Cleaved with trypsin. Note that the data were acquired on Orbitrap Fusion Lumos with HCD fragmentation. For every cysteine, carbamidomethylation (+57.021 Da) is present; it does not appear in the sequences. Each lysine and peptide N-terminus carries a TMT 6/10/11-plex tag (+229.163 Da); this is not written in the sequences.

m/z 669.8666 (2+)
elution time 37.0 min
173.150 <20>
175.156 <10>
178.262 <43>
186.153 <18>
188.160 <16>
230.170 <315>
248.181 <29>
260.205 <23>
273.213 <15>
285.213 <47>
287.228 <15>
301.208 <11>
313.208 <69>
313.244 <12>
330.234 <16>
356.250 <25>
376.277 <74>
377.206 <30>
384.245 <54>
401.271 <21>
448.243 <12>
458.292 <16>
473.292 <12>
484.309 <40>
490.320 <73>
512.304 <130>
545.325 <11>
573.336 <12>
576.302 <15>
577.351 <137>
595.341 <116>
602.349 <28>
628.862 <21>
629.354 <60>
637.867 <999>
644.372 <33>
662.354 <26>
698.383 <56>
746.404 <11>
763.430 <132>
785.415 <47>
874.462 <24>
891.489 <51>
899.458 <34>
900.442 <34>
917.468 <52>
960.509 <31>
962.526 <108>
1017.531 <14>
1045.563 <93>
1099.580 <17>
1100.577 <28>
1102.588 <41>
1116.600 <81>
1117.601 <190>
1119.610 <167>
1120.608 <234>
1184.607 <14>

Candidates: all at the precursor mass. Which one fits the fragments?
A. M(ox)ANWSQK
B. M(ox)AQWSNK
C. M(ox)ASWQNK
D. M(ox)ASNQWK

M(ox)AQWSNK, listed as B. Match counts for b and y ions: 5 for A, 9 for B, 6 for C and 5 for D.

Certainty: 99%
Ion assignments: 230.170 whole tag, 376.277 y1+, 377.206 b1+, 384.245 b2-CH4SO+, 448.243 b2+, 473.292 y2-NH3+, 490.320 y2+, 512.304 b3-CH4SO+, 576.302 b3+, 577.351 y3+, 637.867 prec-CH4SO++, 698.383 b4-CH4SO+, 746.404 y4-NH3+, 763.430 y4+, 785.415 b5-CH4SO+, 874.462 y5-NH3+, 891.489 y5+, 899.458 b6-CH4SO+, 962.526 y6+